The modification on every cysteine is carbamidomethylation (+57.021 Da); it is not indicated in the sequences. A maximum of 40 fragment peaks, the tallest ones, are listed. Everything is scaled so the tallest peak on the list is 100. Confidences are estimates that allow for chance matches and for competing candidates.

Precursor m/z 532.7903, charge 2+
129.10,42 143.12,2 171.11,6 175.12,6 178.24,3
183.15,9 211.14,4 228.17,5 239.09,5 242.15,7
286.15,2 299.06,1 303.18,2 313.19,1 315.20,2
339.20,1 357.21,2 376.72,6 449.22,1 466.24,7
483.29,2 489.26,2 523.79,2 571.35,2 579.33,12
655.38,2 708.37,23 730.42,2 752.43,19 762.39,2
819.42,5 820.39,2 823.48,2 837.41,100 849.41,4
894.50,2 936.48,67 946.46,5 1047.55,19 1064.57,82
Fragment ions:
ion	m/z
y1 +R	175.12
y2 +Q	303.18
y3 +Y	466.24
y4 +L	579.33
y5 +E	708.37
y6 +E	837.41
y7 +V	936.48
b2 +KV	228.17
b3 +E	357.21
b6 +ELY	762.39
y2-NH3	286.15
y3-NH3	449.22
y6-NH3	820.39
b2-NH3	211.14
b3-H2O	339.20
parent-H2O²⁺	523.79
parent	1064.57
What it could be:
  KVEELYQR	99%
Mods: none
Calculated monoisotopic mass: 1063.5662 Da
Precursor mass error: -0.2 ppm
Share of listed intensity explained: 68%
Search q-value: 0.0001
Measured neutral mass: 1063.566 Da
Order not shown by the fragments: none

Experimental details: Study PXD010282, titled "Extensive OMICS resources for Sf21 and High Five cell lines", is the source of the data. The study's record names Spodoptera frugiperda and Trichoplusia ni. Experimental condition: strain: High Five; material: cells; extract: tryptic peptides, high pH reversed-phase prefractionated; method: MaxQuant Andromeda peak list, HCD FTMS. The peptides come from proteins digested with trypsin. Fragment peaks have been charge-reduced to 1+ wherever their charge could be determined.